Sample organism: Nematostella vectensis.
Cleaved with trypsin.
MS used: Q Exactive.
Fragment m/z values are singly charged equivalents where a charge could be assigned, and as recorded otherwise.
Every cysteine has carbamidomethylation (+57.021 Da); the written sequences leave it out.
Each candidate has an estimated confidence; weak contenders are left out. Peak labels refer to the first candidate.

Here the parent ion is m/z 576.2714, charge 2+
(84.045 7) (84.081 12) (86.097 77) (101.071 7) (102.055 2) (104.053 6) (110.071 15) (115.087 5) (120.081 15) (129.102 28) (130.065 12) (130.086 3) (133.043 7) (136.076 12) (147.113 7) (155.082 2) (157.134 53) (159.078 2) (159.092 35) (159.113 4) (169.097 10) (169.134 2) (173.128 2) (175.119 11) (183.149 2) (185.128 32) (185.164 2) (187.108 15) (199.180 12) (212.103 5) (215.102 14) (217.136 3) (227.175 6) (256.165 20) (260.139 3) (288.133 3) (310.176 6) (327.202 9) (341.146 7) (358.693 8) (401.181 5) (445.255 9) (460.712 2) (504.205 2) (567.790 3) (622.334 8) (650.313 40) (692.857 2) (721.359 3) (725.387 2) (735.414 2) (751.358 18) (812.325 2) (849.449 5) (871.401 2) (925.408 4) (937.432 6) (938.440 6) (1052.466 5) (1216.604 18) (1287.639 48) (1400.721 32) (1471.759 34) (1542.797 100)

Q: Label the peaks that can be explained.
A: y(5) 650.313 | imm W 159.092 | y(1)-H2O 129.102 | y(6) 751.358 | a(2) 187.108 | b(2) 215.102 | imm K-NH3 84.081 | imm Y 136.076 | imm E-H2O 84.045 | y(1) 147.113 | y(2) 310.176 | y(7) M+1 938.440 | y(7) 937.432 | b(3) 401.181 | y(8) 1052.466 | y(1)-NH3 130.086 | imm E 102.055 | y(7)-NH3++ 460.712

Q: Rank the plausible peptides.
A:
* VDWTPNEYK - 0.99

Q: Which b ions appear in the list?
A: b2 and b3.

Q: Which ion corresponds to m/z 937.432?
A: The identity of the m/z 937.432 peak is y(7): the last 7 residues (WTPNEYK), charge 1+.